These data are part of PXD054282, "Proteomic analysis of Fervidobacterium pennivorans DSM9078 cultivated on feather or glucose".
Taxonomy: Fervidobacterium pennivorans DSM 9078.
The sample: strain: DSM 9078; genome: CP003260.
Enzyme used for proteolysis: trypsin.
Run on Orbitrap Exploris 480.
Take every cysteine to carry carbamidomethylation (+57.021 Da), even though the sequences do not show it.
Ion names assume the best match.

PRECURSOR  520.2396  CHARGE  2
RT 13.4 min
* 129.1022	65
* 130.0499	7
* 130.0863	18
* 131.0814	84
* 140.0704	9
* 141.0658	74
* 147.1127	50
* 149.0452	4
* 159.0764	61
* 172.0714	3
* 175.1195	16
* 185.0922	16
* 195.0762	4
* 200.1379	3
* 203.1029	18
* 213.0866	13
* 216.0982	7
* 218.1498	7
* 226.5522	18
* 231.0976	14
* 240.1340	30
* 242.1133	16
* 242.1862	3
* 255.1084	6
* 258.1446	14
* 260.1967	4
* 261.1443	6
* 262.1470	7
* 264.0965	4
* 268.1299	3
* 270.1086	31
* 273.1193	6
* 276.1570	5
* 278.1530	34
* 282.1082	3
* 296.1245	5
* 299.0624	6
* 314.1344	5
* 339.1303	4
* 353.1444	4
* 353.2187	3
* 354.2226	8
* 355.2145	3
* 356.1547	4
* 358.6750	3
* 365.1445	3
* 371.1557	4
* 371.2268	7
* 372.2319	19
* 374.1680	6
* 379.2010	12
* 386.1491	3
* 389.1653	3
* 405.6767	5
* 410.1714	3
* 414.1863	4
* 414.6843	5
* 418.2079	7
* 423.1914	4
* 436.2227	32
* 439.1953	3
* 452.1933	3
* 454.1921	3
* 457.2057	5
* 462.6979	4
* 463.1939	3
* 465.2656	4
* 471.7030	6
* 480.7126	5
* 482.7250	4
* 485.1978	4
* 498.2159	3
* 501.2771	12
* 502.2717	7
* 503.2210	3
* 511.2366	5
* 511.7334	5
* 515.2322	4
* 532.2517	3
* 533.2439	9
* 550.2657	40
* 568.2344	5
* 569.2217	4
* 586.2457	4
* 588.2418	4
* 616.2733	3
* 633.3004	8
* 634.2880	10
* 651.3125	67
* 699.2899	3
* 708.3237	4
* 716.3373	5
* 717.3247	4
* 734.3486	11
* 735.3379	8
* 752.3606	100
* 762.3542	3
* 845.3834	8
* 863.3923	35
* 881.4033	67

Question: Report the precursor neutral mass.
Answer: 1038.465 Da, the result of (m/z minus 1.00728) times 2.

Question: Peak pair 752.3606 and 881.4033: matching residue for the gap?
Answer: gap=129.0427; residue=glutamate (E); residue mass=129.0426

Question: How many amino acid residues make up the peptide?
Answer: Number of residues: 10.

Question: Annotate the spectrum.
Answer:
  147.1127 y1 +K
  278.1530 y2 +M
  379.2010 y3 +T
  436.2227 y4 +G
  550.2657 y5 +N
  651.3125 y6 +T
  752.3606 y7 +T
  881.4033 y8 +E
  159.0764 b2 +GT
  389.1653 b4 +ET
  129.1022 y1-H2O
  130.0863 y1-NH3
  418.2079 y4-H2O
  532.2517 y5-H2O
  533.2439 y5-NH3
  633.3004 y6-H2O
  634.2880 y6-NH3
  734.3486 y7-H2O
  735.3379 y7-NH3
  863.3923 y8-H2O
  482.7250 y9-H2O²⁺
  141.0658 b2-H2O
  270.1086 b3-H2O
  371.1557 b4-H2O
  586.2457 b6-H2O
  131.0814 a2
  511.2366 prec-H2O²⁺
  172.0714 int. NG
  185.0922 int. TT-H2O
  203.1029 int. TT
  213.0866 int. TE-H2O
  216.0982 int. TN
  231.0976 int. TE
  255.1084 int. TNG-H2O
  273.1193 int. TNG
  374.1680 int. TTNG
  511.7334 prec-H2O²⁺ M+1

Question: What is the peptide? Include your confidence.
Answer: GTETTNGTMK 0.99

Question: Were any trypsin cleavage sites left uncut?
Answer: None present.

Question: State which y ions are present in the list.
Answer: y1, y2, y3, y4, y5, y6, y7 and y8.

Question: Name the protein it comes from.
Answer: Theronine dehydrogenase-like Zn-dependent dehydrogenase (Ferpe_1637, H9UDV2), residues 2 to 11.

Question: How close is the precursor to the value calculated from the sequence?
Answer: We calculate m/z 520.2399, so the error is -0.5 ppm.